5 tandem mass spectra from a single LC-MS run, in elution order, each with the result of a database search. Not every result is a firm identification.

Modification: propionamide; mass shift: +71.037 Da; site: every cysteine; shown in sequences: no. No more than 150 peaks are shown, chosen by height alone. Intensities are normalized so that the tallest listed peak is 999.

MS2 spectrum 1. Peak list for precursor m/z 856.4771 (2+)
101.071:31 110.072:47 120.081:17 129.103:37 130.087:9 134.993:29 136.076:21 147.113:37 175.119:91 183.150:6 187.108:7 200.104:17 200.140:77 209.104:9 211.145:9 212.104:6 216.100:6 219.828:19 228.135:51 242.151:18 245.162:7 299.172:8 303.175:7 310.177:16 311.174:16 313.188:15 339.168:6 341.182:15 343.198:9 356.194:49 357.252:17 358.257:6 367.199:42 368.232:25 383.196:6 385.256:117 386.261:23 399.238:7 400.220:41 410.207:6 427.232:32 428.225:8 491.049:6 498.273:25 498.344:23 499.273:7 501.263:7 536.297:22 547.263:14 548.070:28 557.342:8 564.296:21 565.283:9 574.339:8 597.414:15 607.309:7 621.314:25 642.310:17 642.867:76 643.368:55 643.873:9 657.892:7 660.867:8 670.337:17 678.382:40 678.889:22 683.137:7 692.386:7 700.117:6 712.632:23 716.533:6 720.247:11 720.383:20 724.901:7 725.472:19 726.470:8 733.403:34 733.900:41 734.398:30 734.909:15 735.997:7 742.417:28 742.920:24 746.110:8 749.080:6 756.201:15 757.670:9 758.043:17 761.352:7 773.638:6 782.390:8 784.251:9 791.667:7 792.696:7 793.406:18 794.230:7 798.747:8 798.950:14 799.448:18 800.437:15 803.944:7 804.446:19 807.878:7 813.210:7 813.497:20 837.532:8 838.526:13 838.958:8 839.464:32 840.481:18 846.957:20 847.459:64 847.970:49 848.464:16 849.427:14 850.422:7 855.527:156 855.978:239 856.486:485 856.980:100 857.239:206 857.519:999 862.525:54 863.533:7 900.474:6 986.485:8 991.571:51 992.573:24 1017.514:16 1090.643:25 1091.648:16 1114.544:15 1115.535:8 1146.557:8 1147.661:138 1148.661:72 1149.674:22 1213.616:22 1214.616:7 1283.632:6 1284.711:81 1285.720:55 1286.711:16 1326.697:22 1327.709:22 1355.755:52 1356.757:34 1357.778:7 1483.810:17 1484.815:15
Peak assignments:
p++ isotope: 856.49
p++: 855.98
y(10): 1147.66
y(3): 385.26
p++ 2nd isotope: 856.98
y(1): 175.12
y(11): 1284.71
a(2): 200.14
y(11)++: 642.87
y(10) isotope: 1148.66
p-NH3++: 847.46
y(11) isotope: 1285.72
y(11)++ isotope: 643.37
y(7): 862.53
y(12): 1355.76
b(2): 228.14
y(8): 991.57
b(3): 356.19
immonium H: 110.07
y(13)-NH3++: 733.90
y(12)++: 678.38
y(12) isotope: 1356.76
y(13)-H2O++: 733.40
b(4): 427.23
immonium Q: 101.07
y(13)-NH3++ isotope: 734.40
y(13)++: 742.42
y(9): 1090.64
b(6): 621.31
y(3)-NH3: 368.23
y(8) isotope: 992.57
y(13)++ isotope: 742.92
y(4): 498.34
y(3) isotope: 386.26
b(12) isotope: 1327.71
a(5): 536.30
y(12)++ isotope: 678.89
y(10) 2nd isotope: 1149.67
b(11): 1213.62
b(12): 1326.70
b(5): 564.30
b(7): 720.38
y(6): 725.47
internal-IQ: 242.15
y(14)++ isotope: 799.45
internal-QA: 200.10
y(13): 1483.81
y(9) isotope: 1091.65
y(5): 597.41
y(13) isotope: 1484.82
b(10): 1114.54
internal-IQA: 313.19
y(14)++: 798.95
b(5)-NH3: 547.26
b(8): 849.43
y(11)++ 2nd isotope: 643.87
internal-AH: 209.10
internal-IP: 211.15
y(6) isotope: 726.47
b(9): 986.49
y(10)++: 574.34
b(11)++: 607.31
y(7) isotope: 863.53
b(11) isotope: 1214.62
a(4): 399.24
a(7): 692.39
b(4)-NH3: 410.21
b(3)-NH3: 339.17
internal-IP-CO: 183.15
Match: NIQAHGVEHQVIPIR as its M+1 isotope
P(correct): 99%
Molecular formula: C75H123N25O21 | Calculated monoisotopic mass: 1709.9325 Da | Share of listed intensity explained: 54% | Residues whose order the peaks leave open: P13-I14

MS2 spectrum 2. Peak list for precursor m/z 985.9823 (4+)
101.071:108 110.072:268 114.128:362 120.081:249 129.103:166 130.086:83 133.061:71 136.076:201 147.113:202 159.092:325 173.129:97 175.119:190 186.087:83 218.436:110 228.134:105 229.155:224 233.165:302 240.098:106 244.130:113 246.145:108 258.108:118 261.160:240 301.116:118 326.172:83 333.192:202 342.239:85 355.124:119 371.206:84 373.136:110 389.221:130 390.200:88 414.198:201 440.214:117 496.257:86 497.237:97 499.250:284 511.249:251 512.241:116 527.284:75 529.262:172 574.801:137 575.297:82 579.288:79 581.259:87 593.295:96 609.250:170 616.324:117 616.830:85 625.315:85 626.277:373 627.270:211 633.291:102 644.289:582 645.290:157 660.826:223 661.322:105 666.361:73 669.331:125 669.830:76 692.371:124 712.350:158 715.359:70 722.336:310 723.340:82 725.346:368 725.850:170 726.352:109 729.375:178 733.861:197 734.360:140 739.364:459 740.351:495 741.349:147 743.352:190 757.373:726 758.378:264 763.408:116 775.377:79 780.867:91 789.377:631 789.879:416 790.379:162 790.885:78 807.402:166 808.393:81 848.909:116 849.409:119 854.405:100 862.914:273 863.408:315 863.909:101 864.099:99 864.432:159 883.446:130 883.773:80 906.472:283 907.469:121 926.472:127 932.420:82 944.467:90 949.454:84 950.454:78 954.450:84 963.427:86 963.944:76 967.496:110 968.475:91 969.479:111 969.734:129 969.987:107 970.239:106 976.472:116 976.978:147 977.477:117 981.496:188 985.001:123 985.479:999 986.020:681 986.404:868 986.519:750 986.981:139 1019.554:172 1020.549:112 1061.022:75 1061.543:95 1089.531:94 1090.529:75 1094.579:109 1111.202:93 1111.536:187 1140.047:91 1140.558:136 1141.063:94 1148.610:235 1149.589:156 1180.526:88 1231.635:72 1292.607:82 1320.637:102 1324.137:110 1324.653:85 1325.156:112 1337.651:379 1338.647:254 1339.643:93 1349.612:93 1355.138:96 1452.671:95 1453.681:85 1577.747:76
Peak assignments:
p++++: 985.48
immonium W: 159.09
immonium H: 110.07
y(1): 147.11
y(2): 333.19
immonium Y: 136.08
y(8): 981.50
y(1)-H2O: 129.10
y(23)+++ isotope: 864.43
y(20)++ isotope: 1140.56
b(3): 389.22
p-CH4SO++++ isotope: 969.73
y(10)++: 616.32
p-CH4SO++++: 969.48
y(24)++: 1324.14
y(9): 1094.58
immonium Q: 101.07
p-CH4SO++++ 2nd isotope: 969.99
p-CH4SO++++ 3rd isotope: 970.24
y(23)+++: 864.10
y(19)++: 1089.53
y(20)++ 2nd isotope: 1141.06
b(12): 1349.61
y(20)++: 1140.05
b(10)-H2O++: 581.26
y(3): 496.26
y(10)++ isotope: 616.83
b(18)-H2O++: 949.45
b(3)-H2O: 371.21
y(1)-NH3: 130.09
b(11): 1292.61
y(18)++: 1061.02
y(5): 666.36
y(10): 1231.64
Match: KPYPNMDM[Oxidation]VSIGPTITGPHSPDEQVHIESVGLYWK as its M+2 isotope
P(correct): 55%
Other possibilities: KPYPNM[Oxidation]DMVSIGPTITGPHSPDEQVHIESVGLYWK as its M+2 isotope, 25%
These differ only in where the modification sits.

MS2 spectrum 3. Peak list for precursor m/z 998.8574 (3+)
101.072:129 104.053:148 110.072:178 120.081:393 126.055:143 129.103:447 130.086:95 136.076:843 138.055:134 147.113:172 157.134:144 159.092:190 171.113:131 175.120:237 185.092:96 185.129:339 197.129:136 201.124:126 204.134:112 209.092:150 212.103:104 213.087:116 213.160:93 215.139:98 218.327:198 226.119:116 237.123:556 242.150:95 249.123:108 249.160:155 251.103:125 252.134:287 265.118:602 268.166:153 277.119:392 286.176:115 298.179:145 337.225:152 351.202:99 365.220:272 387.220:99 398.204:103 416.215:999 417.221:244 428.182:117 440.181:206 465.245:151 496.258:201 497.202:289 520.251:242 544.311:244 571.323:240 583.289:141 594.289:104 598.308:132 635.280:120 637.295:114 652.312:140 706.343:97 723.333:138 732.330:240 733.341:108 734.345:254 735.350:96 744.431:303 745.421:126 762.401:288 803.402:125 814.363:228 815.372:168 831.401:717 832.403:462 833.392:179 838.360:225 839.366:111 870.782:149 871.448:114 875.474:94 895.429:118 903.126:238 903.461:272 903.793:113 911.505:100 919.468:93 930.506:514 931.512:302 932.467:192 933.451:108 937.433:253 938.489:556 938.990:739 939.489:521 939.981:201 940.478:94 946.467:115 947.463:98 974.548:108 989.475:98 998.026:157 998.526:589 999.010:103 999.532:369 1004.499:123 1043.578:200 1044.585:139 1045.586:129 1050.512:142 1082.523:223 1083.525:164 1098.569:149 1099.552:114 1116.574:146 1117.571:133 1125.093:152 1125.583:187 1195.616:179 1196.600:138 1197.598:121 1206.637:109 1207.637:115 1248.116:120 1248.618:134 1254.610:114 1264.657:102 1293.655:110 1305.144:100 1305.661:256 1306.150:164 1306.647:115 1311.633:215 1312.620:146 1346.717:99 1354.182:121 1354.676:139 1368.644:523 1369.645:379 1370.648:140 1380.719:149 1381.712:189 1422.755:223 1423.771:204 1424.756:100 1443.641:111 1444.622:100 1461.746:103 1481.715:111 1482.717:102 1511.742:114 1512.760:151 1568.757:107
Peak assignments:
y(4): 416.22
immonium Y: 136.08
y(17)++ isotope: 938.99
y(17)++: 938.49
y(17)++ 2nd isotope: 939.49
y(8): 930.51
y(1)-H2O: 129.10
b(2): 185.13
y(7): 744.43
y(8) isotope: 931.51
internal-PPG: 252.13
b(4)-H2O: 365.22
y(5): 544.31
y(4) isotope: 417.22
internal-PPPNN: 520.25
internal-PPGIM: 496.26
immonium W: 159.09
y(12) isotope: 1381.71
b(12)-H2O: 1195.62
y(1): 147.11
b(3)-H2O: 268.17
b(11)-H2O: 1098.57
y(12): 1380.72
immonium M: 104.05
b(11): 1116.57
a(2): 157.13
internal-PPGIMS: 583.29
b(12)-NH3: 1196.60
b(11) isotope: 1117.57
b(12)-NH3 isotope: 1197.60
internal-PPNNPD: 635.28
b(3): 286.18
internal-PNNPDV: 637.30
b(11)-NH3: 1099.55
b(13)-NH3: 1293.66
y(4)-H2O: 398.20
internal-VPPG: 351.20
y(1)-NH3: 130.09
Match: IATPPPNNPDVPPGIMSSYIWSLKPGDK as its M+3 isotope
P(correct): 85%
Molecular formula: C137H211N33O40S | Calculated monoisotopic mass: 2990.5212 Da | Share of listed intensity explained: 34% | Residues whose order the peaks leave open: I1-A2, P4-V11, P12-M16, S17-I20, S22-L23, P25-D27

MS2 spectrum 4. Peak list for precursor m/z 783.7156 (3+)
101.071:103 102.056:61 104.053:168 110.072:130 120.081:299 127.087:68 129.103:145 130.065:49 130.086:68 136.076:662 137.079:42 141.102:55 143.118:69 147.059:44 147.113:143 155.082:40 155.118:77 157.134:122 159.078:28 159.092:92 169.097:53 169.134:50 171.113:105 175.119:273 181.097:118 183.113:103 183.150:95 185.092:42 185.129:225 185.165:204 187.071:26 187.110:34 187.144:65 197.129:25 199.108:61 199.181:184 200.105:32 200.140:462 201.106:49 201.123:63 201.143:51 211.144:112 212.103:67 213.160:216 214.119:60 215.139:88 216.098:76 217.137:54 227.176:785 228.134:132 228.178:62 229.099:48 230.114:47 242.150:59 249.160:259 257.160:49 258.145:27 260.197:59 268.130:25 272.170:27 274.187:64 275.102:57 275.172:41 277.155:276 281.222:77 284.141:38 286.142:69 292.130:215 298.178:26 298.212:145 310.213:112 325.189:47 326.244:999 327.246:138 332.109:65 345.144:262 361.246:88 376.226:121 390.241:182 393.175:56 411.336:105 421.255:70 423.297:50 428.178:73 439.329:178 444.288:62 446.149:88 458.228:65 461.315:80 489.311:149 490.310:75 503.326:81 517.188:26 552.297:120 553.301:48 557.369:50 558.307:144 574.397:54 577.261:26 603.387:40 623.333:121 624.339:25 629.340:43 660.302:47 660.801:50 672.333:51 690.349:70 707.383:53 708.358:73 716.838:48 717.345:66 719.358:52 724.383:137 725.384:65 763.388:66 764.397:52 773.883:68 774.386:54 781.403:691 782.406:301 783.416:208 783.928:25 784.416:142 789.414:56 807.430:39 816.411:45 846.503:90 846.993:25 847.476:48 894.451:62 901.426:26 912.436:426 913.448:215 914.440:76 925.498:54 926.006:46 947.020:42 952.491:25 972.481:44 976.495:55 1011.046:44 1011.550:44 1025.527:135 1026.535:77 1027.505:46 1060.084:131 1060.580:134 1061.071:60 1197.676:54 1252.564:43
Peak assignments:
y(7): 781.40
immonium Y: 136.08
y(8): 912.44
y(7) isotope: 782.41
immonium F: 120.08
y(1): 175.12
y(8) isotope: 913.45
b(2): 292.13
y(7) 2nd isotope: 783.42
immonium M: 104.05
y(7) 3rd isotope: 784.42
y(6): 724.38
y(9): 1025.53
y(5): 623.33
y(4): 552.30
immonium Q: 101.07
internal-NTDD: 446.15
y(9) isotope: 1026.54
b(6): 708.36
y(3): 421.26
b(6)-H2O: 690.35
internal-GTA-H2O: 212.10
y(7)-H2O: 763.39
internal-TDD: 332.11
y(6) isotope: 725.38
y(2): 274.19
b(2)-NH3: 275.10
b(7)-H2O: 789.41
b(3): 393.18
y(7)-H2O isotope: 764.40
y(2)-NH3: 257.16
y(4) isotope: 553.30
internal-GTA: 230.11
b(11): 1252.56
immonium Y isotope: 137.08
b(7): 807.43
b(5)-H2O: 577.26
y(5) isotope: 624.34
Match: YQTTTIVNTDDALMGTAMFVR as its M+1 isotope
P(correct): 95%
Molecular formula: C101H162N26O34S2 | Calculated monoisotopic mass: 2347.1188 Da | Share of listed intensity explained: 33% | Residues whose order the peaks leave open: Y1-Q2, T4-I6, N8-D11

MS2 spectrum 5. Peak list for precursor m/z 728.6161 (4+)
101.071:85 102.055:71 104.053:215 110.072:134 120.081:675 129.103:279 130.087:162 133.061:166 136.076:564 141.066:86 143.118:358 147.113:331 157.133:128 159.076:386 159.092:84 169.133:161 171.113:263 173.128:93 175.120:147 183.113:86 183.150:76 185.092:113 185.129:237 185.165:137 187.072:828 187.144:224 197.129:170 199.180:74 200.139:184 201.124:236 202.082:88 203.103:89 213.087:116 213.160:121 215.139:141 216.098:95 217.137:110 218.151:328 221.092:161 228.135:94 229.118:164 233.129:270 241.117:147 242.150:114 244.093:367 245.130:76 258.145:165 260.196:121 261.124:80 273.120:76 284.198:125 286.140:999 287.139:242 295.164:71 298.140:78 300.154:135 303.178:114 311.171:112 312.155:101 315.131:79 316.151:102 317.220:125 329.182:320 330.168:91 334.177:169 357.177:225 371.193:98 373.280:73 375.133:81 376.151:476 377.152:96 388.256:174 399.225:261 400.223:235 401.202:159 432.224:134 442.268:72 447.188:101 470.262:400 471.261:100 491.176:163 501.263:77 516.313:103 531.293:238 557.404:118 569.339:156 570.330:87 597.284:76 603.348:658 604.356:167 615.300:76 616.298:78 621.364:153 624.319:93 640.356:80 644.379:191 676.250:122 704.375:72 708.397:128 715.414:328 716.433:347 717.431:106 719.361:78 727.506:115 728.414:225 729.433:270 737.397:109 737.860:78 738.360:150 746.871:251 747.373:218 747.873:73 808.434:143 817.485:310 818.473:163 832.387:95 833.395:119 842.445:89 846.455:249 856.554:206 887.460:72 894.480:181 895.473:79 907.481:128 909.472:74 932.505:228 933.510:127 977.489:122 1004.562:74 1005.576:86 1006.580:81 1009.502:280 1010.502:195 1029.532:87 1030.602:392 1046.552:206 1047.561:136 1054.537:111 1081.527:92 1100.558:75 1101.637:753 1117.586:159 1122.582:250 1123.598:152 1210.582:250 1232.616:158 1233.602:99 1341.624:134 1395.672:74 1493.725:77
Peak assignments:
b(3): 286.14
b(2): 187.07
immonium F: 120.08
y(6): 603.35
immonium Y: 136.08
internal-DPY: 376.15
b(5): 470.26
a(2): 159.08
y(7): 716.43
y(1): 147.11
y(2): 218.15
internal-LSQ: 329.18
y(8): 817.49
y(1)-H2O: 129.10
b(4): 399.23
y(14)++: 746.87
y(2)-NH3: 201.12
internal-LSQA: 400.22
y(9): 932.51
y(14)++ isotope: 747.37
y(10): 1046.55
y(2)-H2O: 200.14
y(4): 388.26
y(6) isotope: 604.36
a(3): 258.15
internal-DPYD: 491.18
y(1)-NH3: 130.09
y(11): 1117.59
y(12): 1232.62
y(14)-NH3++: 738.36
y(10) isotope: 1047.56
y(9) isotope: 933.51
y(3): 317.22
internal-AVI: 284.20
internal-AVA: 242.15
internal-LSQ-H2O: 311.17
y(7) isotope: 717.43
y(5): 516.31
internal-PYDA: 447.19
internal-TLD-H2O: 312.16
b(5) isotope: 471.26
internal-DPY isotope: 377.15
internal-TLD: 330.17
y(10)-NH3: 1029.53
immonium Q: 101.07
y(14)-H2O++: 737.86
internal-ASN: 273.12
y(11)-NH3: 1100.56
y(13): 1395.67
y(14)++ 2nd isotope: 747.87
a(5): 442.27
Match: DAVIAVASNFTTLDPYDANDTLSQAVAK as its M+1 isotope
P(correct): 90%
Other possibilities: DAVIAVASN[Deamidated]FTTLDPYDANDTLSQAVAK, 5%
Deamidation and a 13C precursor both add about 1 Da.
Molecular formula: C127H200N32O46 | Calculated monoisotopic mass: 2909.4294 Da | Share of listed intensity explained: 45% | Residues whose order the peaks leave open: D1-A2, V6-D14

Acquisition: Protein digestion was performed with trypsin. Instrument: Q Exactive.